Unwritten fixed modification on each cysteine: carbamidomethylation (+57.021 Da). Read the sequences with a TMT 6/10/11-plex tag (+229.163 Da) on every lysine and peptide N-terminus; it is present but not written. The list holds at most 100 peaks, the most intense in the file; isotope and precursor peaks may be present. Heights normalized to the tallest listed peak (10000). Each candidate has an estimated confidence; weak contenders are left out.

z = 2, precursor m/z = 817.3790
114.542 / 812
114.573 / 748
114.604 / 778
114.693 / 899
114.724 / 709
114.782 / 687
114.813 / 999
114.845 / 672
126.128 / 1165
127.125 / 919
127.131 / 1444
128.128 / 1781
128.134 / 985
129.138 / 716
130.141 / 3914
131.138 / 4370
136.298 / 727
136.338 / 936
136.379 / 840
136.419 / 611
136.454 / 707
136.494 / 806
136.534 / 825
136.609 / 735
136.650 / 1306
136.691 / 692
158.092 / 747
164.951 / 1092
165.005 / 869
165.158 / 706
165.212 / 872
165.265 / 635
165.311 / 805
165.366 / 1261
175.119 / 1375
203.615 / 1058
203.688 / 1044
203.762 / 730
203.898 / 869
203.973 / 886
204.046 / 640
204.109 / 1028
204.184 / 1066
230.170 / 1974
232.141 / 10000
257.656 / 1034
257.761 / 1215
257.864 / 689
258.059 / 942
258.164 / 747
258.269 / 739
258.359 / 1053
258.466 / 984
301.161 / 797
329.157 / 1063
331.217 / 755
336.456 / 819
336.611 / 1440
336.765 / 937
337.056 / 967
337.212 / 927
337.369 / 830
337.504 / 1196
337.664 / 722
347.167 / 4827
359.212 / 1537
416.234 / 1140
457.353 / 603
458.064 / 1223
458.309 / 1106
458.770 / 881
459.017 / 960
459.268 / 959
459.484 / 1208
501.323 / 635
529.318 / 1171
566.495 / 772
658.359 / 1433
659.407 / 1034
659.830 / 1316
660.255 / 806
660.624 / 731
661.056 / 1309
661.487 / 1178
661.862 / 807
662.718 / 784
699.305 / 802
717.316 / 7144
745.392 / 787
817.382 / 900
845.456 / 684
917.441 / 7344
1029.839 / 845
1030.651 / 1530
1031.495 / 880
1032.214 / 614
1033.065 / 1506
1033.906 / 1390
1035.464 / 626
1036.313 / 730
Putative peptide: EGIESGDPGTDDGR
Estimated confidence: almost certain
PTMs: only the fixed ones | Error: +0.3 ppm | Matched intensity: 46% | Protein match: Aspartyl/asparaginyl beta-hydroxylase (Asph, Q8BSY0) | Taxon: Mus musculus | Observed mass: 1632.743 Da
Assignments: tag reporter 126.128, tag reporter 127.125, tag reporter 127.131, tag reporter 128.128, tag reporter 128.134, tag reporter 129.138, tag reporter 130.141, tag reporter 131.138, y1-NH3 158.092, y1 175.119, cleaved tag 230.170, y2 232.141, y3-H2O 329.157, a1 331.217, y3 347.167, b1 359.212, b2 416.234, a3 501.323, b3 529.318, b4 658.359, y7-H2O 699.305, y7 717.316, b5 745.392, precursor++ 817.382, b7 917.441

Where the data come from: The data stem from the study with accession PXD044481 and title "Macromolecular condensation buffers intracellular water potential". The sample comes from Mus musculus. Experimental condition: material: primary lung fibroblasts; tmt channels: control, hypoosmotic, hyperosmotic, low temperature, high temperature (duplicates) mixed in one run. Proteolytic enzyme: trypsin. The instrument in this experiment was Q Exactive; ions were fragmented by HCD.